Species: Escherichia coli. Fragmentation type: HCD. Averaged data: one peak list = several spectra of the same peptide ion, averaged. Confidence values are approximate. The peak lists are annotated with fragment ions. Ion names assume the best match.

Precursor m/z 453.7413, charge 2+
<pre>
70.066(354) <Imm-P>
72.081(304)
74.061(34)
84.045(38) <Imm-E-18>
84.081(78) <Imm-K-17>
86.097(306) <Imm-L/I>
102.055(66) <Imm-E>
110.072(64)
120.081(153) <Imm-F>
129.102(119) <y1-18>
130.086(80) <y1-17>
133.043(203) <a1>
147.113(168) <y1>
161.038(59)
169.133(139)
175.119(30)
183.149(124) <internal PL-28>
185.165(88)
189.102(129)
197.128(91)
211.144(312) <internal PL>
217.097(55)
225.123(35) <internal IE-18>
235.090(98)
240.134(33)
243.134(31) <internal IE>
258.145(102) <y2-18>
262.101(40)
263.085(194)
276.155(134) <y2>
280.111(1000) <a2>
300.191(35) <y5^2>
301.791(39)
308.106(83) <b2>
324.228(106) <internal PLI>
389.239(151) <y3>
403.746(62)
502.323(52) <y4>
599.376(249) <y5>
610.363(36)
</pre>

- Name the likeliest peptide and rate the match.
  C[Carbamidomethyl]FPLIEK
Estimated probability: 99%

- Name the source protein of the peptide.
  Enterobactin synthase component E (entE, P10378), residues 264 to 270.